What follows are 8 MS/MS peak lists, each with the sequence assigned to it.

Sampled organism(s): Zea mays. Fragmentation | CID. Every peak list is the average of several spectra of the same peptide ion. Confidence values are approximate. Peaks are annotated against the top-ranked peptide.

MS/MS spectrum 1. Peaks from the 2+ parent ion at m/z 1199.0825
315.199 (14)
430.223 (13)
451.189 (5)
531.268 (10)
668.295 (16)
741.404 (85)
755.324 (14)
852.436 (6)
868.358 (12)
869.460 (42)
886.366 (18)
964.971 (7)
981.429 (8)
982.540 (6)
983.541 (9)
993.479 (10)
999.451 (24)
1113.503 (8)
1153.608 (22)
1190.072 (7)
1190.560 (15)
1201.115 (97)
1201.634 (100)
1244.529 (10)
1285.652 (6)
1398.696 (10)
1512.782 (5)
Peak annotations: 315.199 (y3 +PAK), 430.223 (y4 +D), 531.268 (y5 +T), 741.404 (y7 +PL), 869.460 (y8 +Q), 982.540 (y9 +I), 1153.608 (y11 +GN), 1398.696 (y13 +NM), 964.971 (y18²⁺), 668.295 (b6), 755.324 (b7 +S), 886.366 (b8 +M), 999.451 (b9 +I), 1244.529 (b11 +NM), 852.436 (y8-NH3), 451.189 (b4-H2O), 868.358 (b8-H2O), 981.429 (b9-H2O), 1190.072 (precursor-H2O²⁺), 1190.560 (precursor-NH3²⁺)
Leading candidate: FSSFAQSMINMGNIQPLTDPAK (99%)

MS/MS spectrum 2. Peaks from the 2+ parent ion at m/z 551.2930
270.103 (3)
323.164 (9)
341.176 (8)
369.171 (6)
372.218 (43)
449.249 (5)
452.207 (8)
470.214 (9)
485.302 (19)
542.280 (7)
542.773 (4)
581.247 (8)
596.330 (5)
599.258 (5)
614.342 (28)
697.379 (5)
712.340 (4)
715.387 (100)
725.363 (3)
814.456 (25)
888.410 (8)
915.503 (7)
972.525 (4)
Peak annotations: 372.218 (y4), 485.302 (y5 +L), 614.342 (y6 +E), 715.387 (y7 +T), 814.456 (y8 +V), 915.503 (y9 +T), 972.525 (y10 +G), 596.330 (y6-H2O), 697.379 (y7-H2O), 449.249 (y9-H2O²⁺), 270.103 (b3-H2O), 369.171 (b4-H2O), 470.214 (b5-H2O), 599.258 (b6-H2O), 712.340 (b7-H2O), 542.280 (precursor-H2O²⁺), 542.773 (precursor-NH3²⁺)
Leading candidate: EGTVTELPGAK (99%)

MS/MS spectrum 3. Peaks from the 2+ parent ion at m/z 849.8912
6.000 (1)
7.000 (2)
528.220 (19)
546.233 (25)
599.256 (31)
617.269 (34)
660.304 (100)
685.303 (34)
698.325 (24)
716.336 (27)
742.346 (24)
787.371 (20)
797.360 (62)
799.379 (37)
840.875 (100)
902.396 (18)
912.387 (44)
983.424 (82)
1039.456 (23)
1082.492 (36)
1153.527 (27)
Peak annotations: 660.304 (y6), 797.360 (y7 +H), 912.387 (y8 +D), 983.424 (y9 +A), 1082.492 (y10 +V), 1153.527 (y11 +A), 685.303 (y13²⁺ +SE), 546.233 (b5), 617.269 (b6 +A), 716.336 (b7 +V), 787.371 (b8 +A), 902.396 (b9 +D), 1039.456 (b10 +H), 528.220 (b5-H2O), 599.256 (b6-H2O), 698.325 (b7-H2O), 840.875 (precursor-H2O²⁺)
Leading candidate: ESLSEAVADHPEMAGR (90%)

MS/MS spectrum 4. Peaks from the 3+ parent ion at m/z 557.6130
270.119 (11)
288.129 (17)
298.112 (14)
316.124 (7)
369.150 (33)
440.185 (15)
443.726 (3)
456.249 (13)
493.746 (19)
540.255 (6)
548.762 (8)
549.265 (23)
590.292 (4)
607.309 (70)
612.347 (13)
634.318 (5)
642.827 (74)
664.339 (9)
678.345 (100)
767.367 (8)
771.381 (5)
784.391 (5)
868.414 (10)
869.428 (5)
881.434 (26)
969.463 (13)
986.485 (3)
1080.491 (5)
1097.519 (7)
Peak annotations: 456.249 (y4), 612.347 (y5 +R), 784.391 (y7 +GD), 986.485 (y9 +TT), 493.746 (y9²⁺), 607.309 (y11²⁺ +VQ), 642.827 (y12²⁺ +A), 678.345 (y13²⁺ +A), 771.381 (y14²⁺ +W), 316.124 (b2 +EW), 767.367 (y7-NH3), 868.414 (y8-NH3), 969.463 (y9-NH3), 1097.519 (y10-NH3), 549.265 (y10-NH3²⁺), 634.318 (y12-NH3²⁺), 298.112 (b2-H2O), 369.150 (b3-H2O), 440.185 (b4-H2O), 288.129 (a2), 869.428 (y8-NH3 isotope)
Leading candidate: EWAAVQTTGDRPSPR (99%)

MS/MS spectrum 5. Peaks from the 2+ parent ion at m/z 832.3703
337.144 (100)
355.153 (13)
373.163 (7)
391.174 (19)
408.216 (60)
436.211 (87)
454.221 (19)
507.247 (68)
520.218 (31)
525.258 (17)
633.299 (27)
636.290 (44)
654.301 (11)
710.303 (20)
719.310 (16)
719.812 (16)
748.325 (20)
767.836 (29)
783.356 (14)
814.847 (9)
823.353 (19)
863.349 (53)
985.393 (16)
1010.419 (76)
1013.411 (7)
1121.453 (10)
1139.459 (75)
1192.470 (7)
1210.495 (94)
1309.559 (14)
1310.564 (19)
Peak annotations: 391.174 (y3 +EDK), 520.218 (y4 +E), 633.299 (y5 +L), 748.325 (y6 +D), 863.349 (y7 +D), 1010.419 (y8 +F), 1139.459 (y9 +E), 1210.495 (y10 +A), 1309.559 (y11 +V), 719.310 (y12²⁺ +Q), 767.836 (y13²⁺ +P), 355.153 (b3 +EPQ), 454.221 (b4 +V), 525.258 (b5 +A), 654.301 (b6 +E), 373.163 (y3-H2O), 1121.453 (y9-H2O), 1192.470 (y10-H2O), 710.303 (y12-H2O²⁺), 337.144 (b3-H2O), 436.211 (b4-H2O), 507.247 (b5-H2O), 636.290 (b6-H2O), 783.356 (b7-H2O), 1013.411 (b9-H2O), 823.353 (precursor-H2O²⁺), 719.812 (y12²⁺ isotope), 1310.564 (y11 isotope)
Leading candidate: EPQVAEFDDLEEDK (99%)

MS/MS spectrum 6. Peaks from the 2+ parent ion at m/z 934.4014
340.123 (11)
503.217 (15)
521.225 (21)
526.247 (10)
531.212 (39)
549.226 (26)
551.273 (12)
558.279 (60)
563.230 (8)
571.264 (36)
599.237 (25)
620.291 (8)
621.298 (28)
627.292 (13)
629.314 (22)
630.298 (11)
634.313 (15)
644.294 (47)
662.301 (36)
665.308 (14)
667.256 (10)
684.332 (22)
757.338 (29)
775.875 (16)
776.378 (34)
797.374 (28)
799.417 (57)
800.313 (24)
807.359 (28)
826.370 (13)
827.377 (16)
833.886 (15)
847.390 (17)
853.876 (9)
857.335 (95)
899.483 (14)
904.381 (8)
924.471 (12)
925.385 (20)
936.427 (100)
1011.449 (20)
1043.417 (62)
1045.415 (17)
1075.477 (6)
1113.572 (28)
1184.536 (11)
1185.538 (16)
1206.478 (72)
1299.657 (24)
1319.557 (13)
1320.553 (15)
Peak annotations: 599.237 (y4), 800.313 (y6 +SN), 857.335 (y7 +G), 1043.417 (y8 +W), 1206.478 (y9 +Y), 1319.557 (y10 +L), 549.226 (b6), 662.301 (b7 +L), 1011.449 (b9 +YW), 531.212 (b6-H2O), 644.294 (b7-H2O), 807.359 (b8-H2O), 521.225 (a6), 634.313 (a7), 925.385 (precursor-H2O²⁺), 1320.553 (y10 isotope)
Leading candidate: EGGTGFLYWGSNC[+57.0215]YEK (90%)

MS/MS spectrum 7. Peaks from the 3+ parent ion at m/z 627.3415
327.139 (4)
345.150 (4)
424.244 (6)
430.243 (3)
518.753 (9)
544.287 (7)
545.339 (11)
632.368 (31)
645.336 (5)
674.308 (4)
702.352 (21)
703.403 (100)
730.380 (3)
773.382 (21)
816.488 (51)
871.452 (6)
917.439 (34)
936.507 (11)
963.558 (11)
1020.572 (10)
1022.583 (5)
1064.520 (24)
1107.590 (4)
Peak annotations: 545.339 (y4), 632.368 (y5 +S), 703.403 (y6 +A), 816.488 (y7 +I), 963.558 (y8 +F), 1020.572 (y9 +G), 1107.590 (y10 +S), 544.287 (b5), 645.336 (b6 +T), 702.352 (b7 +G), 773.382 (b8 +A), 917.439 (b10 +SG), 1064.520 (b11 +F), 327.139 (ASW-H2O internal), 345.150 (ASW internal)
Leading candidate: GKVC[+57.0215]VTGASGFIASWLVK (99%)

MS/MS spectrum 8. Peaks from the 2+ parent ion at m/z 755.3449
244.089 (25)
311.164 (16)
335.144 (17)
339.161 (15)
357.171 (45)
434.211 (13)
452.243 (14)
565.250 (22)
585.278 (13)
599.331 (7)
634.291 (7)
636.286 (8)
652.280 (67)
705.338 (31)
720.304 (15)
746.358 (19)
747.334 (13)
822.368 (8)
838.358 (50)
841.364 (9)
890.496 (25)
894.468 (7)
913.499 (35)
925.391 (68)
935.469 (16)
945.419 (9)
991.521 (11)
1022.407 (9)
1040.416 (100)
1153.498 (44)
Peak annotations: 335.144 (y2 +C[+57.0215]R), 434.211 (y3 +V), 565.250 (y4 +M), 652.280 (y5 +S), 838.358 (y6 +W), 925.391 (y7 +S), 1040.416 (y8 +D), 1153.498 (y9 +L), 244.089 (b2 +EN), 357.171 (b3 +L), 585.278 (b5 +LD), 945.419 (b8 +SWS), 1022.407 (y8-H2O), 339.161 (b3-H2O), 452.243 (b4-H2O), 841.364 (b7-NH3)
Leading candidate: ENLLDSWSMVC[+57.0215]R (99%)